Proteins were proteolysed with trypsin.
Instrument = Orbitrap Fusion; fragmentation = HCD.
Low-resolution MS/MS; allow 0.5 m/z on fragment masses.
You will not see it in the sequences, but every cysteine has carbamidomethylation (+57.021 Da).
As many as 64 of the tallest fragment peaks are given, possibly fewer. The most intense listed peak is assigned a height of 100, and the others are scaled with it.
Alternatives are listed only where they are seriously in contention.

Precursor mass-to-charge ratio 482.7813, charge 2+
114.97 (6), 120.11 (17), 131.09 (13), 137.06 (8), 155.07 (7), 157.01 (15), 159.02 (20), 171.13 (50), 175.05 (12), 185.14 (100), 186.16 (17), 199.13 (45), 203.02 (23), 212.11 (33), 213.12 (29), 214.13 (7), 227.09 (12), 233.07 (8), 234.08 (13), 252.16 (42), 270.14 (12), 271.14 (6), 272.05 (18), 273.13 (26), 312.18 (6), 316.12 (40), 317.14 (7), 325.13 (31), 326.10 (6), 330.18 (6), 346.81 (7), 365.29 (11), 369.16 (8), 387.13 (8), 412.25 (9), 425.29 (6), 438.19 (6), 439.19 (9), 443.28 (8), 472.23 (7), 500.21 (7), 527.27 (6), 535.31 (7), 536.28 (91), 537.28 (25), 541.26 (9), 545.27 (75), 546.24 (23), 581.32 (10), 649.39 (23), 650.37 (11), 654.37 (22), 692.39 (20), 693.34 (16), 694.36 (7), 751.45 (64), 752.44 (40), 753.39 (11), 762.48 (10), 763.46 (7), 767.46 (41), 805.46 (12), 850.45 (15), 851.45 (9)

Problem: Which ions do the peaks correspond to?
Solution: 536.28 y5, 316.12 b3, 212.11 y2, 325.13 y3 or y6++, 537.28 y5 isotope, 649.39 y6, 203.02 b2, 175.05 a2, 650.37 y6 isotope, 762.48 y7, 439.19 y4, 137.06 y1-H2O, 155.07 y1

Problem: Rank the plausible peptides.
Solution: SDLLPNIGK[Label:13C(6)15N(2)]
Est. probability: 0.99

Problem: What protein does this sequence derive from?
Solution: V-type proton ATPase subunit d (VMA6, P32366), residues 239 to 247.